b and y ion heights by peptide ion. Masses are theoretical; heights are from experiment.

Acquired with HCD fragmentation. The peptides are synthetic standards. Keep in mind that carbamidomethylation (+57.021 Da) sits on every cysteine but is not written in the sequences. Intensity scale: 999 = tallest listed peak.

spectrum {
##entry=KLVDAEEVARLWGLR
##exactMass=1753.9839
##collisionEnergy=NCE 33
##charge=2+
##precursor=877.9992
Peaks
(175.119, 699) y1
(242.186, 50) b2
(288.203, 40) y2
(341.255, 80) b3
(345.224, 120) y3
(456.282, 70) b4
(485.801, 100) y8^2+
(531.304, 80) y4
(550.322, 200) y9^2+
(644.388, 120) y5
(650.362, 999) y11^2+
(656.361, 50) b6
(707.875, 60) y12^2+
(757.410, 140) y13^2+
(813.952, 50) y14^2+
}

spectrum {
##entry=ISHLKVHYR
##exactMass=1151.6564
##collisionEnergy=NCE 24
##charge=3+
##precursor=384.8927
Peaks
(175.119, 30) y1
(201.123, 70) b2
(238.124, 60) y3^2+
(287.658, 30) y4^2+
(338.182, 190) y2
(351.706, 60) y5^2+
(408.248, 210) y6^2+
(451.266, 10) b4
(475.241, 130) y3
(476.777, 480) y7^2+
(520.293, 999) y8^2+
(574.310, 120) y4
(702.405, 170) y5
(815.489, 130) y6
}

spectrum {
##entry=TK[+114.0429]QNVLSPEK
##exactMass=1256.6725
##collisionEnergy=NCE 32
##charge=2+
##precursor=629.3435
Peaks
(147.113, 190) y1
(276.155, 100) y2
(287.166, 30) y5^2+
(344.193, 270) b2
(373.208, 999) y3
(460.240, 719) y4
(472.251, 170) b3
(573.324, 330) y5
(578.820, 190) y9^2+
(586.294, 40) b4
(672.393, 150) y6
(685.363, 120) b5
(786.436, 410) y7
(798.447, 110) b6
(885.479, 140) b7
(914.494, 909) y8
(982.532, 20) b8
(1111.574, 30) b9
(1156.632, 30) y9
}

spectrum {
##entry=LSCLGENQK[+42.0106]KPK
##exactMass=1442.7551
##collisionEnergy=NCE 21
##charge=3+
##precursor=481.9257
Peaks
(147.113, 30) y1
(201.123, 180) b2
(244.166, 40) y2
(361.154, 30) b3
(392.737, 40) y6^2+
(485.769, 310) y8^2+
(542.311, 230) y9^2+
(622.327, 909) y10^2+
(665.843, 999) y11^2+
(970.532, 30) y8
}

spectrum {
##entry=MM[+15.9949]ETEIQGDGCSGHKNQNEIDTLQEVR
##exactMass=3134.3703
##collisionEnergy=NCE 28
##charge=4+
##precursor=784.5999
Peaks
(175.119, 333) y1
(274.187, 296) y2
(279.083, 629) b2
(403.230, 148) y3
(408.126, 259) b3
(509.173, 148) b4
(531.289, 444) y4
(623.313, 111) y16^3+
(638.216, 296) b5
(644.373, 148) y5
(676.657, 111) y17^3+
(695.664, 185) y18^3+
(721.623, 111) b19^3+
(745.420, 407) y6
(751.300, 74) b6
(753.014, 111) y20^3+
(759.317, 74) b20^3+
(793.910, 74) y13^2+
(795.700, 222) y21^3+
(833.394, 222) y22^3+
(860.447, 999) y7
(862.440, 444) y14^2+
(876.409, 148) y23^3+
(879.359, 148) b7
(890.950, 74) y15^2+
(910.091, 222) y24^3+
(934.466, 259) y16^2+
(953.105, 444) y25^3+
(973.531, 444) y8
(1002.117, 74) y26^3+
(1014.482, 111) y17^2+
(1042.993, 407) y18^2+
(1100.506, 148) y19^2+
(1102.574, 148) y9
(1129.017, 407) y20^2+
(1193.046, 111) y21^2+
(1216.617, 111) y10
(1249.588, 111) y22^2+
(1314.109, 74) y23^2+
}